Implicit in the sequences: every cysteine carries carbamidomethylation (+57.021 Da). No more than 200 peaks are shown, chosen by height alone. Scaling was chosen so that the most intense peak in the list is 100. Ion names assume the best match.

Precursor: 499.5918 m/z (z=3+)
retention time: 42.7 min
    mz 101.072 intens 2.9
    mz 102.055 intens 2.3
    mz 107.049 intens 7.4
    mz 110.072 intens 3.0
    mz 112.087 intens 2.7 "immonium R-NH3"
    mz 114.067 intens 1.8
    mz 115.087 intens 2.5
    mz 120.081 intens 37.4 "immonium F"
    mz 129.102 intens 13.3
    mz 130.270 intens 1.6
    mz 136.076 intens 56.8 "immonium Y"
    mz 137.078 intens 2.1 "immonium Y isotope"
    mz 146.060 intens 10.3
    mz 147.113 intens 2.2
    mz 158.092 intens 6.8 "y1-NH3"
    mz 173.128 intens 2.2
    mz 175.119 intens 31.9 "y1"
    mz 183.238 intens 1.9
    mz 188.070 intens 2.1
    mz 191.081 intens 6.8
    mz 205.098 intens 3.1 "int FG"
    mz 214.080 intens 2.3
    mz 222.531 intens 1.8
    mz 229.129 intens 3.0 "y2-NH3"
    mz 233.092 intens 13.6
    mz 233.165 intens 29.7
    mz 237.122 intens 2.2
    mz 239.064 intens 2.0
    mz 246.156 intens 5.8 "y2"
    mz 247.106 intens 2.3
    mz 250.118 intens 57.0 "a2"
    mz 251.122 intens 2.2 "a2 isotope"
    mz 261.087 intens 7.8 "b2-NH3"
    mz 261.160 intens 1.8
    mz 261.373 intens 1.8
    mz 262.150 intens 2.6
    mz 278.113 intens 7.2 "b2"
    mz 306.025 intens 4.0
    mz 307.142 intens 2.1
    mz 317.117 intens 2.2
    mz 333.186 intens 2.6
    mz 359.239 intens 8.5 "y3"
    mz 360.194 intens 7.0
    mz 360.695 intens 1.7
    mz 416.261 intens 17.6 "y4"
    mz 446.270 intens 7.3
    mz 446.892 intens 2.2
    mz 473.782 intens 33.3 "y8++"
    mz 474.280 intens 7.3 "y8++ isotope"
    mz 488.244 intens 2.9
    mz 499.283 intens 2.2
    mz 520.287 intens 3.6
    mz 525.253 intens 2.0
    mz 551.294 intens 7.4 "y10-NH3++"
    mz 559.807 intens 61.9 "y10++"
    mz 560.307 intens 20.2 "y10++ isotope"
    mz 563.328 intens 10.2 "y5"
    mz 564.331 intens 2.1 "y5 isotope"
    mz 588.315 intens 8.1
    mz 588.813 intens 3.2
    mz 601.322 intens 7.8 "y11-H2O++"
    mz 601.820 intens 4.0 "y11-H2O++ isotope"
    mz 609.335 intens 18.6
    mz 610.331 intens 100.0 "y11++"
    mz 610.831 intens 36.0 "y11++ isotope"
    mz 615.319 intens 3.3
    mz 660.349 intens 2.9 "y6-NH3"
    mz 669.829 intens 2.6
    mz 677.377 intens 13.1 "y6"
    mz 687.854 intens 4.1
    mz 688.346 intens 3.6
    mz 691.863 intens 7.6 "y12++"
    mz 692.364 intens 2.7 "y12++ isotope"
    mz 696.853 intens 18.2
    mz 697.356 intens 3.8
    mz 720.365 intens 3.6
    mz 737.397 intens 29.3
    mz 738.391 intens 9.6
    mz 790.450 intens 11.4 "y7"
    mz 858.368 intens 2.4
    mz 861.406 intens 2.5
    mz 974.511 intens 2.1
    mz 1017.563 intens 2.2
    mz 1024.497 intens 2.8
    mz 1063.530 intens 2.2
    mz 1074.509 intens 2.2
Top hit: NYTGDRLNFGLAR
Certainty: near certain, 99%
Next best: n/a
Mods: none; Formula: C65H101N21O20; Precursor mass error: +0.3 ppm; Intensity explained: 67%; Species: Homo sapiens; Neutral mass: 1495.754 Da; Residues the ladder does not order: G4-D5

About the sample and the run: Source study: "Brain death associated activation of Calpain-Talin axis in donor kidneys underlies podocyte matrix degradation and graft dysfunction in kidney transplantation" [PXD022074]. Material from Homo sapiens was analysed. Sample details: run type: fraction series; material: kidney cortex biopsy, pooled; fraction: gel slice 12. Peptides were produced with trypsin as the protease. The experiment used Q Exactive HF as its mass spectrometer.